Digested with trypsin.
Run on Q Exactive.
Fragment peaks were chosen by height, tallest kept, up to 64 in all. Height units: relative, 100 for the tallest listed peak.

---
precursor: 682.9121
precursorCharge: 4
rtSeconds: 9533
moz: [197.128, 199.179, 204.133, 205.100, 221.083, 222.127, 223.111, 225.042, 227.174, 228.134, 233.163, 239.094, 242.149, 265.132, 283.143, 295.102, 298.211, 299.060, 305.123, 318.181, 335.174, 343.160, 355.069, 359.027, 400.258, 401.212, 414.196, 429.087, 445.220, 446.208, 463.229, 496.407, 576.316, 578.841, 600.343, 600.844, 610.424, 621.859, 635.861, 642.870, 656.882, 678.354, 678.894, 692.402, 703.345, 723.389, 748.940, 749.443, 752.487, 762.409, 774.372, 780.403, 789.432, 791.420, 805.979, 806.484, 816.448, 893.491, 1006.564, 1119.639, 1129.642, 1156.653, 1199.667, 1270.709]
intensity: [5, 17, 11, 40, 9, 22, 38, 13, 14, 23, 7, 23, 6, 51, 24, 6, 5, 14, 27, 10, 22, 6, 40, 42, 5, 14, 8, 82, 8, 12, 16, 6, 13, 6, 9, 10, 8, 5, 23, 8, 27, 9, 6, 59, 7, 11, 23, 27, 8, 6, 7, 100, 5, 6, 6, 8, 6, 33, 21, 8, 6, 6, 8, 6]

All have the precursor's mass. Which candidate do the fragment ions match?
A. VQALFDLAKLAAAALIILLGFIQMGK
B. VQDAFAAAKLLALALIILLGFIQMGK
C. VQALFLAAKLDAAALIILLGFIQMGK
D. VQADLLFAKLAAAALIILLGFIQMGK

B. Matched b and y fragment ions: 13 for A, 19 for B, 13 for C and 14 for D.

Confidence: confident, 99%
Explained peaks: 780.403 = y7 | 692.402 = b14(2+) | 893.491 = y8 | 656.882 = b13(2+) | 749.443 = b15(2+) M+1 | 748.940 = b15(2+) | 228.134 = b2 | 335.174 = y3 | 1006.564 = y9 | 463.229 = y4 | 576.316 = y5 | 446.208 = y4-NH3 | 204.133 = y2 | 723.389 = y6 | 600.844 = b12(2+) M+1 | 318.181 = int LGF | 600.343 = b12(2+) | 445.220 = y4-H2O | 1119.639 = y10 | 414.196 = b4 | 1199.667 = b12 | 703.345 = b7 | 774.372 = b8 | 343.160 = b3 | 298.211 = int LLA